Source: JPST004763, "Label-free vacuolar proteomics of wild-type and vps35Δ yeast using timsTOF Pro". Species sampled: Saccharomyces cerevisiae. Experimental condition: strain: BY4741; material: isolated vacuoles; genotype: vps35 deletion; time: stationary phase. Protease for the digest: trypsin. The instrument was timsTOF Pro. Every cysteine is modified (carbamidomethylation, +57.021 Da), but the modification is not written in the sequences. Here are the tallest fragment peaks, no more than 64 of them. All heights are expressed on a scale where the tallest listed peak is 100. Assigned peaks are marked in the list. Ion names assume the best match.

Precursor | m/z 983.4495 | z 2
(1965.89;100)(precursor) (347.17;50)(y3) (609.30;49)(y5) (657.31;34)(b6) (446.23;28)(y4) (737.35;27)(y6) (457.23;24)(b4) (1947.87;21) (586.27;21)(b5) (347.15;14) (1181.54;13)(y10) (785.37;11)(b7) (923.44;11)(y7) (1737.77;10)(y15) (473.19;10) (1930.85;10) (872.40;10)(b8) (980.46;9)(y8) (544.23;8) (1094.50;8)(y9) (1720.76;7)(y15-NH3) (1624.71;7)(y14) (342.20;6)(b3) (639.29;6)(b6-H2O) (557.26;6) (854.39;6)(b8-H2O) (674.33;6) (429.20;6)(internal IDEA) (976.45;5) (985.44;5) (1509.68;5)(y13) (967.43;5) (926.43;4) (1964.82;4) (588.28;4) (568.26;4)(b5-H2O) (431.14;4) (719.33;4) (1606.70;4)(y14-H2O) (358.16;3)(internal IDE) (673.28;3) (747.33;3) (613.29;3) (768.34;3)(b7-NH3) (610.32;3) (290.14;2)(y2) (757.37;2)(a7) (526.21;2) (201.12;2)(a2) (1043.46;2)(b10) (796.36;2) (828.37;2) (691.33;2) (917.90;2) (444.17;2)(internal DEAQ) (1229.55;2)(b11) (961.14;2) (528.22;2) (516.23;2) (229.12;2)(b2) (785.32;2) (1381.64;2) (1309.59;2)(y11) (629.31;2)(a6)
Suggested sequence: DLIDEAQSNGWQYVGDR
Certainty: almost certain, 99%
Also possible: nothing close
Formula: C84H124N24O31 | Calculated mass: 1964.8864 Da | Error: -1.0 ppm | Explained intensity: 77% | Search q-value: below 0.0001 | Protein match: Repressible alkaline phosphatase (PHO8, P11491) | Residues: 239-255 | Organism: Saccharomyces cerevisiae | Measured neutral mass: 1964.884 Da | Order not fixed by the main ion series: D1-L2, D16-R17